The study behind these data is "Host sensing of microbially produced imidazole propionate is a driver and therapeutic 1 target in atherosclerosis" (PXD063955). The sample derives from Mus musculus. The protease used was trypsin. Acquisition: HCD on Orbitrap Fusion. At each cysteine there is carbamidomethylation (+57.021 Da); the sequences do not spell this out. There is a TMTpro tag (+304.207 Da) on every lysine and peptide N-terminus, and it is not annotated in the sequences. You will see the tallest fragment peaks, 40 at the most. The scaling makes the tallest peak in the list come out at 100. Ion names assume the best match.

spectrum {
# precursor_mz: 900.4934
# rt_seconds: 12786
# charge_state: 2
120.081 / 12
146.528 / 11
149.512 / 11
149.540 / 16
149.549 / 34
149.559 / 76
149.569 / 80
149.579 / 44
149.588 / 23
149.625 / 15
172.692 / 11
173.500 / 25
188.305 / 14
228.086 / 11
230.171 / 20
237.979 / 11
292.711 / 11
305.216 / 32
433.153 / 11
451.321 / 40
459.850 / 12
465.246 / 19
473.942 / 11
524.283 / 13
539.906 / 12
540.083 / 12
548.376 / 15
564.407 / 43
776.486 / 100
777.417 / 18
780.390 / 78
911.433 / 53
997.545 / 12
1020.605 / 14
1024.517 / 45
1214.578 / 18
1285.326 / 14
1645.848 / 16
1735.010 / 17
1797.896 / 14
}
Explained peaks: 451.321 y1 +K, 564.407 y2 +L, 776.486 y4 +PD, 1020.605 y6 +MI, 465.246 b1 +C, 780.390 b4 +SLD, 911.433 b5 +M, 1024.517 b6 +I, 524.283 a2, 305.216 tag ion
Rank 1: CSLDMIPDLK, probability 90%
Theoretical neutral mass: 1798.9818 Da; Precursor mass error: -5.3 ppm; Share of listed intensity explained: 42%; Backbone bonds with an ion: 6 of 9; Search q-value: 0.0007; Measured neutral mass: 1798.972 Da; Stretches of unproven order: S2-D4, P7-D8